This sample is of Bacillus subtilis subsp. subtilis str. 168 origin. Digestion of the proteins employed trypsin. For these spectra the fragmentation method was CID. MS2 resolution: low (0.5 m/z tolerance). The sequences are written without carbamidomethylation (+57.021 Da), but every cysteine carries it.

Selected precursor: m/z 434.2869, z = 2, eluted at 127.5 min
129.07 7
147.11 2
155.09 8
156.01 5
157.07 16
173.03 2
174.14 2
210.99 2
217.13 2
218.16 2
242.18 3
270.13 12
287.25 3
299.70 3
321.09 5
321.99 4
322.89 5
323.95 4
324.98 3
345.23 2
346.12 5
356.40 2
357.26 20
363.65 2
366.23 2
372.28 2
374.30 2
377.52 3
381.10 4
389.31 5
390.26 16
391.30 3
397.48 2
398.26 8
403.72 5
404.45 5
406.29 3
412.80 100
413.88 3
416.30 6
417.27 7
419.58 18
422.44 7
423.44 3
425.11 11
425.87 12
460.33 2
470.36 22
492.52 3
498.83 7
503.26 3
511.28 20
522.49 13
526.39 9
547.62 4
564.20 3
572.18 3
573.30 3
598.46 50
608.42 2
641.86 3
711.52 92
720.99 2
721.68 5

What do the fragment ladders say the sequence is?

The precursor is at m/z 434.2869, its charge is 2+, and its neutral mass is 866.559 Da.

The y series goes from the C-terminus, and its starting value is water plus a proton (19.018):
y1 147.11: +128.09 = K/Q
y3 357.26: +210.15 = a gap consistent with L/I + P
y4 470.36: +113.10 = L/I
y5 598.46: +128.10 = K/Q
y6 711.52: +113.06 = L/I
What remains between the final y ion and the whole peptide (MH+)? 156.05 = a gap consistent with R, or G + V

Reading from the N-terminal end, the b series starts at a proton (1.007):
b(n) 157.07: +156.06 = a gap consistent with R, or G + V
b(n) 270.13: +113.06 = L/I
b(n) 398.26: +128.13 = K/Q
b(n) 511.28: +113.02 = L/I
b(n) 608.42: +97.14 = P
(MH+ - H2O) less the final b ion: 241.14 = a gap consistent with K/Q + L/I

Between the cleavages of b 608.42 and y 147.11, by the precursor mass: 113.04 = L/I

Combined: [156.06 Da]L(K/Q)LPL(K/Q). These steps give only the mass of each gap. L = Leu or Ile.

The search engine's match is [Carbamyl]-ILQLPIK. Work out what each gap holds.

[Carbamyl]-I accounts for the 156.06 gap (calc. 156.090).
Calculated mass 866.559 Da; observed 866.559 Da.

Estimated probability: 0.85
Assignments: y1 = 147.11 | y3 = 357.26 | y4 = 470.36 | y5 = 598.46 | y6 = 711.52 | b1 = 157.07 | b2 = 270.13 | b3 = 398.26 | b4 = 511.28 | b5 = 608.42 | precursor-H2O(2+) = 425.11